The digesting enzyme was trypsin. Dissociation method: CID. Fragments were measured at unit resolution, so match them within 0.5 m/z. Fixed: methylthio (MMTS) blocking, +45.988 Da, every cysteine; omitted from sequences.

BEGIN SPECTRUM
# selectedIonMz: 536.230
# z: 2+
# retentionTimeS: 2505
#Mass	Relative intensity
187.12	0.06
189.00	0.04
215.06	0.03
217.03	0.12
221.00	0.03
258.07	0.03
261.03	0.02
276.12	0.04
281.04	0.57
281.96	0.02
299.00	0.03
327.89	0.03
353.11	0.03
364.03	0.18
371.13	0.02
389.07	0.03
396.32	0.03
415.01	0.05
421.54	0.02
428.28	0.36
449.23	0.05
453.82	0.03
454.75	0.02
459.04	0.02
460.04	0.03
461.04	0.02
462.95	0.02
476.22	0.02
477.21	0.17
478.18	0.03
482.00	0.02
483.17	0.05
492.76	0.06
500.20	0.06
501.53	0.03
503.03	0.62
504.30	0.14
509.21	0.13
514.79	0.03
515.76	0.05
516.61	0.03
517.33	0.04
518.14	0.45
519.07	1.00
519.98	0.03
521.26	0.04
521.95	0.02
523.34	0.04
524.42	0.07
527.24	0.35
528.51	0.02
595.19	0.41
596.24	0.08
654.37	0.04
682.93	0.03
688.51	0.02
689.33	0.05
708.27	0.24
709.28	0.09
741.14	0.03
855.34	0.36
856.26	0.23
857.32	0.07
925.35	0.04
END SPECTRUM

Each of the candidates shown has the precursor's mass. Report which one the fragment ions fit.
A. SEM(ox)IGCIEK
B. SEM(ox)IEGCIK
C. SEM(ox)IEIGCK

Option A. Matched b and y ions per candidate: 12 for A, 9 for B and 10 for C.

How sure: confident, 99%
Ions assigned:
  189.00 a2
  217.03 b2
  258.07 y2-18
  276.12 y2
  364.03 b3
  371.13 y3-18
  428.28 y7^2+
  459.04 b4-18
  477.21 b4
  478.18 b4 isotope
  527.24 p-18^2+
  595.19 y5
  596.24 y5 isotope
  708.27 y6
  709.28 y6 isotope
  855.34 y7
  856.26 y7 isotope
  925.35 b8